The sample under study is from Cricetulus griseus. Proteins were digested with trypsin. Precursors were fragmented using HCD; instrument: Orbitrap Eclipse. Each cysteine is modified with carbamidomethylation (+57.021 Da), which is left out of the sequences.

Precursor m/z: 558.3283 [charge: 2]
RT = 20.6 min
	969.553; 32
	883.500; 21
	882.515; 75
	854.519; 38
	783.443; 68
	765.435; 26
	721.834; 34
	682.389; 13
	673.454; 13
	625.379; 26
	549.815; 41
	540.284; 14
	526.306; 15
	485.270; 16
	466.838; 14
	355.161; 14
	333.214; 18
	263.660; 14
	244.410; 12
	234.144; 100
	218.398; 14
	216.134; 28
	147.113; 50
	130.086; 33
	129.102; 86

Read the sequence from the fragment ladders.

Since the precursor at m/z 558.3283 has charge 2+, its neutral mass is 1114.642 Da.

y ladder, starting at 19.018 for water plus a proton, read from the C-terminus:
y1 147.113: +128.095 = K
y2 234.144: +87.031 = S
y3 333.214: +99.070 = V
Going from the last y ion to the whole peptide (MH+): 782.44 = residues not identified by this step

In the b series, reading runs from the N-terminus and begins at a proton (1.007):
b? 526.306: +525.299 = residues not identified by this step
b? 625.379: +99.073 = V
b? 682.389: +57.010 = G
b? 783.443: +101.054 = T
b? 882.515: +99.072 = V
b? 969.553: +87.038 = S
How far from the last b ion to MH+ minus water? 128.09 = K

The steps fix <525.299>VGTVSK, where a mass stands for residues that they leave open.

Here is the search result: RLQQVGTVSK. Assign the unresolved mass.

RLQQ accounts for the 525.299 gap (calc. 525.302).
The peptide's calculated mass is 1114.646 Da.

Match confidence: 99%
Peaks accounted for:
- y1-H2O, 129.102
- y1-NH3, 130.086
- y1, 147.113
- y2-H2O, 216.134
- y2, 234.144
- y3, 333.214
- b9^2+, 485.270
- b4, 526.306
- p-NH3^2+, 549.815
- b5, 625.379
- b6, 682.389
- b7-H2O, 765.435
- b7, 783.443
- a8, 854.519
- b8, 882.515
- b9, 969.553